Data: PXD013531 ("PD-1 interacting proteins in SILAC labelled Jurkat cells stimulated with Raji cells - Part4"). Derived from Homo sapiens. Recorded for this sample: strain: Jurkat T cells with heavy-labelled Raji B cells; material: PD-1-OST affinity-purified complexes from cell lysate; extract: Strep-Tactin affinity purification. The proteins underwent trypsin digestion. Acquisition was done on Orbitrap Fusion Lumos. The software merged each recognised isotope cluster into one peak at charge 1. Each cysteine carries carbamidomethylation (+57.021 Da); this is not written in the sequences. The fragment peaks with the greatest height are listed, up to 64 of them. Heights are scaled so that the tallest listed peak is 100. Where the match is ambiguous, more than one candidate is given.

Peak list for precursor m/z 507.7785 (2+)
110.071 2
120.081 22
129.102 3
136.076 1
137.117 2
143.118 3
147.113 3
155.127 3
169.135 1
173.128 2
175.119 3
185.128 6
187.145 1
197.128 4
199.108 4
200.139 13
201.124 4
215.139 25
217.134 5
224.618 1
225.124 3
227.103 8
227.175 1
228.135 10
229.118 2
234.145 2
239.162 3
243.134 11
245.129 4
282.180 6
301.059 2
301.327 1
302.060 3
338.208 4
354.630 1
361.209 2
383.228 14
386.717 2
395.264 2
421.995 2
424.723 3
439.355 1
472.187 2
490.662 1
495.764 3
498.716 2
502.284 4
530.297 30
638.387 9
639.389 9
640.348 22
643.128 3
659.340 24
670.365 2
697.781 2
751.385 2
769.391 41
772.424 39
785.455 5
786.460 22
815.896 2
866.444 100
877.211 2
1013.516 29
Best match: EILEFPTR(+10)
Probability correct: 98%
Also possible: none in contention
PTMs: a heavy SILAC label on R8; Calculated mass: 1013.5421 Da; Precursor mass error: +0.3 ppm; Explained intensity: 32%; Bonds covered: 5 of 7; Neutral mass: 1013.542 Da
Explained peaks: 120.081 immonium F; 185.128 y1; 215.139 a2; 225.124 b2-H2O; 243.134 b2; 338.208 b3-H2O; 383.228 y3; 386.717 y6++; 530.297 y4; 659.340 y5; 772.424 y6